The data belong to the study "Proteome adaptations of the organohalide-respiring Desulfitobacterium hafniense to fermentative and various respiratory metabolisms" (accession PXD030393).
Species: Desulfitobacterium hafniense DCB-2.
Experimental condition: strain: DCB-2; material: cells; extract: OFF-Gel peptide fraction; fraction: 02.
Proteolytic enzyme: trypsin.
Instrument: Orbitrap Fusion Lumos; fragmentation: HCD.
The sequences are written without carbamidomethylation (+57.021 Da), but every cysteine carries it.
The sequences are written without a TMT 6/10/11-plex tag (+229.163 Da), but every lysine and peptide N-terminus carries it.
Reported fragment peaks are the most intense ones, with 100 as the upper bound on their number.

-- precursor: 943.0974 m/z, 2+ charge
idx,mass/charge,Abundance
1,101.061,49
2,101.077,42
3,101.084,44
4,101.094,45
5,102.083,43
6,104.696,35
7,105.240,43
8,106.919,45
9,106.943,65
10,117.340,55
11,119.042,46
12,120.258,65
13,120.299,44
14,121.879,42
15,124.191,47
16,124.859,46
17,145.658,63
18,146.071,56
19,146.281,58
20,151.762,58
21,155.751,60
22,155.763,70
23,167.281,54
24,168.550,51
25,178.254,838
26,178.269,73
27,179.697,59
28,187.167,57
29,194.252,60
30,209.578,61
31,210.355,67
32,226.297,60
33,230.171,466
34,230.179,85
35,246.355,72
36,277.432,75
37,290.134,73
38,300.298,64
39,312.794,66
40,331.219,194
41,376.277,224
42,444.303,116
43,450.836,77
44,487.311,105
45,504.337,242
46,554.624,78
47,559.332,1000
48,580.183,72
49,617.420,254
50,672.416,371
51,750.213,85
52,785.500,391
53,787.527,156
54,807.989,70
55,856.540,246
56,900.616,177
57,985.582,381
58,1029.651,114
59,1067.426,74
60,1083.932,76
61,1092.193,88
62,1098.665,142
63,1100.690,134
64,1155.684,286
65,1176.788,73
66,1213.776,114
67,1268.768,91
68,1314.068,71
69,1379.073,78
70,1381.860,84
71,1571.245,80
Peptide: TLDLLAELGILQK (confident, 99%)
Modified residues: only the fixed ones | Molecular formula: C81[13C]8H155N17[15N]2O24 | Calculated mass: 1884.1701 Da | Precursor mass error: +5.4 ppm | Explained intensity: 58% | Bonds covered: 12 of 12 | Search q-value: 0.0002 | Source protein: Ferric uptake regulator, Fur family (Dhaf_2982, B8FYT2) | Protein positions: 69-81 | Observed mass: 1884.180 Da | Order not shown by the fragments: none
Assigned peaks:
  559.332 b3+
  230.171 whole tag
  785.500 b5+
  985.582 b7+
  672.416 b4+
  1155.684 b9+
  617.420 y3+
  856.540 b6+
  504.337 y2+
  376.277 y1+
  331.219 b1+
  900.616 y6+
  787.527 y5+
  1098.665 b8+
  1100.690 y8+
  444.303 b2+
  1029.651 y7+
  1213.776 y9+
  487.311 y2-NH3+
  1268.768 b10+
  1381.860 b11+